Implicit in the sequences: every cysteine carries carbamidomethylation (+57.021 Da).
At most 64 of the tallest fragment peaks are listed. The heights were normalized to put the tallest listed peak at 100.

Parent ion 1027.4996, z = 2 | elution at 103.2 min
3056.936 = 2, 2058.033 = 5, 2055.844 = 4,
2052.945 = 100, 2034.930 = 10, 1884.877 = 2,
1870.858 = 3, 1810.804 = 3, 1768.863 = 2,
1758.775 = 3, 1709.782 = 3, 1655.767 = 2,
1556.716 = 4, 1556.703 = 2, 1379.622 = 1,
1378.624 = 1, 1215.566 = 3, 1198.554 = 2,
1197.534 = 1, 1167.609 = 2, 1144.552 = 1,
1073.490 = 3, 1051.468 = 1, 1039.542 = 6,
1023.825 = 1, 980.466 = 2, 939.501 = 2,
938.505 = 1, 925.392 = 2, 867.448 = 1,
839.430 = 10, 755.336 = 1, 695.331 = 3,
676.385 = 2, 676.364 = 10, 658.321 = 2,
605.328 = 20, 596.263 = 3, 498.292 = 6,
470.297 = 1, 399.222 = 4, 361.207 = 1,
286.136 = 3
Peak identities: 361.207: y3, 605.328: y5, 676.364: y6, 839.430: y7, 938.505: y8, 1039.542: y9, 1167.609: y11, 1556.703: y14, 1655.767: y15, 1768.863: y16, 286.136: b3, 399.222: b4, 498.292: b5, 658.321: b6, 1215.566: b12, 1378.624: b13, 755.336: b7-NH3, 470.297: a5, 939.501: y8 13C, 1379.622: b13 13C
Putative peptide: GIDIVCNDGATVYAPFDVK
Estimated confidence: 0.70
Next best: GLDIVCNDGATVYAPFDVK [0.25]
Leucine and isoleucine cannot be told apart here.
Measured neutral mass: 2052.985 Da

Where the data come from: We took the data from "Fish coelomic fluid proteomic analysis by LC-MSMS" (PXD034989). The proteins underwent trypsin digestion. Data were collected on timsTOF Pro.